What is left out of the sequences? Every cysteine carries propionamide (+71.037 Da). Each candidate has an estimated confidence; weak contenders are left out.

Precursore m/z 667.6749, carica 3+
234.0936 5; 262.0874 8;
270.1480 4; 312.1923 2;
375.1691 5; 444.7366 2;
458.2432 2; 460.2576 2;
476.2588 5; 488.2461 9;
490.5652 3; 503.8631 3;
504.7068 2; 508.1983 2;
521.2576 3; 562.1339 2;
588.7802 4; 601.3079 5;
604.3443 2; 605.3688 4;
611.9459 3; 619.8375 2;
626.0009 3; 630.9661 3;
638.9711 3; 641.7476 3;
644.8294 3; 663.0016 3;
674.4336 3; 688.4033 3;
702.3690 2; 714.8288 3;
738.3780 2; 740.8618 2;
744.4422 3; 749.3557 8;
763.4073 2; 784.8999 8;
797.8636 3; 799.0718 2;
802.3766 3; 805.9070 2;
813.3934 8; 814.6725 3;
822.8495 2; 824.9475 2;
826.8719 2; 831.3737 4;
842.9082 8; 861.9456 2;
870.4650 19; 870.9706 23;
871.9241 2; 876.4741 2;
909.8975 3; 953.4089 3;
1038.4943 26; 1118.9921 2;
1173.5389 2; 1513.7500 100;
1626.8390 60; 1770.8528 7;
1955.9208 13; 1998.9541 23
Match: SCLLPQLHPQPDSGPQGR
Est. probability: 0.90
Not ruled out: none in contention
Elemental formula: C85H137N27O27S; Monoisotopic mass: 1999.9898 Da; Error: +6.5 ppm; Share of listed intensity explained: 59%; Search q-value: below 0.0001; Residues the ladder does not order: S1-C2, P5-Q6, L7-H8, P9-Q10, P11-D12, S13-R18
Fragment assignments: 601.3079 -> y6, 813.3934 -> y8, 1038.4943 -> y10, 644.8294 -> y12++, 1513.7500 -> y14, 1626.8390 -> y15, 870.4650 -> y16++, 262.0874 -> b2, 375.1691 -> b3, 488.2461 -> b4, 861.9456 -> y16-NH3++, 234.0936 -> a2, 460.2576 -> a4, 870.9706 -> y16++ 13C

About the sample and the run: The sample originates from Homo sapiens. Sample details: material: cerebral cortex; clinical group: Alzheimer disease; extract: sarkosyl-insoluble fraction. The digest was prepared with trypsin. Instrument = timsTOF Pro.